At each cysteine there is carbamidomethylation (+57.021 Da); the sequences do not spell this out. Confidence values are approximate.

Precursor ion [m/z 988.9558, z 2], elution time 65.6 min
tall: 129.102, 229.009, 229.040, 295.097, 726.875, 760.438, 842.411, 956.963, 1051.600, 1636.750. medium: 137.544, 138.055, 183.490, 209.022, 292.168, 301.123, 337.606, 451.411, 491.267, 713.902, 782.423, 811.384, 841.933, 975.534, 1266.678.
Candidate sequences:
* KYPIEHGIITNWDDM(ox)E, 90%
Formula: C88H129N21O29S; Error: -0.8 ppm
Annotated peaks:
292.17,b2
295.10,y2
726.88,b12^2
956.96,p-CH4SO^2
1051.60,b9
1266.68,b11

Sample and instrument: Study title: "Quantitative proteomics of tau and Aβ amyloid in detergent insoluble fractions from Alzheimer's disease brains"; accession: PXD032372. Sample: Homo sapiens. Sample conditions: material: frontal cortex; clinical group: Alzheimer's disease. Protein digestion was performed with Lys-N. Acquired on Orbitrap Eclipse with HCD.